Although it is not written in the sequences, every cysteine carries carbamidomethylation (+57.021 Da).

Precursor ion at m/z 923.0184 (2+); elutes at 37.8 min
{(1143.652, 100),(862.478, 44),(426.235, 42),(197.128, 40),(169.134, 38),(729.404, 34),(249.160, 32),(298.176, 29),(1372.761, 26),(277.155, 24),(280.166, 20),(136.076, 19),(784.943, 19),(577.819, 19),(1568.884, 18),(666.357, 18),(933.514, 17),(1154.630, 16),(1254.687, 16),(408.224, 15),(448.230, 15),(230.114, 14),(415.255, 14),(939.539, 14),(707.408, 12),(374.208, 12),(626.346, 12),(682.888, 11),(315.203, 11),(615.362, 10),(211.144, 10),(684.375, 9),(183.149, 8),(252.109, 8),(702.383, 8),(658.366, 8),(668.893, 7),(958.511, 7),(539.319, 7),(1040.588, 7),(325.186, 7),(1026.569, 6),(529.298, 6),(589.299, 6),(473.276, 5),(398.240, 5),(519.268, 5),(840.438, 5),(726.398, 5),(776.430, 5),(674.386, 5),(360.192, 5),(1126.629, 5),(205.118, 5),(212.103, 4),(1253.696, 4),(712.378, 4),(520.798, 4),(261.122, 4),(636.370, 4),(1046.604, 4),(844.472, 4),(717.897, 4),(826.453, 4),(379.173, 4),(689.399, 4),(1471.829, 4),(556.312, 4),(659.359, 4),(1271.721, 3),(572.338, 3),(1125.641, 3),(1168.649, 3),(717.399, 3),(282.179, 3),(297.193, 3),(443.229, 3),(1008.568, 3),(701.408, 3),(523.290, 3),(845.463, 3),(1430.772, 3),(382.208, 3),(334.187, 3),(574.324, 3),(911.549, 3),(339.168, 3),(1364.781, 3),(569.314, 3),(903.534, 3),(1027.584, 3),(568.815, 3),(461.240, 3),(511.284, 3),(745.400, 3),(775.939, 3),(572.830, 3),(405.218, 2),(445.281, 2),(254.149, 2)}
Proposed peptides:
* IYPVTQPLAPVHNPISV 99%
Modifications: none
Theoretical neutral mass: 1844.0196 Da
Protein match: Beta-casein (CSN2, P05814)
Location: 210-226
Identified fragments:
* 136.076 = imm(Y)
* 169.134 = PV-CO internal
* 183.149 = PL-CO internal
* 197.128 = PV internal
* 205.118 = y2
* 211.144 = PL internal
* 212.103 = NP internal
* 230.114 = TQ internal
* 249.160 = a2
* 252.109 = HN internal
* 261.122 = YP internal
* 277.155 = b2
* 280.166 = PVT-H2O internal
* 282.179 = PLA internal
* 298.176 = PVT internal
* 325.186 = NPI internal
* 334.187 = PVH internal
* 360.192 = YPV internal
* 374.208 = b3
* 415.255 = y4
* 426.235 = PVTQ internal
* 445.281 = a4
* 448.230 = PVHN internal
* 461.240 = YPVT internal
* 473.276 = b4
* 511.284 = y5-H2O
* 523.290 = PVTQP internal
* 529.298 = y5
* 556.312 = b5-H2O
* 574.324 = b5
* 615.362 = PLAPVH internal
* 636.370 = PVTQPL internal
* 658.366 = PVHNPI internal
* 666.357 = y6
* 674.386 = a6
* 684.375 = b6-H2O
* 702.383 = b6
* 775.939 = y15-H2O²⁺
* 776.430 = y15-NH3²⁺
* 784.943 = y15²⁺
* 844.472 = y8-H2O
* 862.478 = y8
* 933.514 = y9
* 1046.604 = y10
* 1125.641 = y11-H2O
* 1126.629 = y11-NH3
* 1143.652 = y11
* 1253.696 = y12-H2O
* 1254.687 = y12-NH3
* 1271.721 = y12
* 1372.761 = y13
* 1430.772 = b13
* 1471.829 = y14
* 1568.884 = y15

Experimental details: Origin (species): Homo sapiens. Sample details: material: breast milk. Spectra were acquired by HCD fragmentation.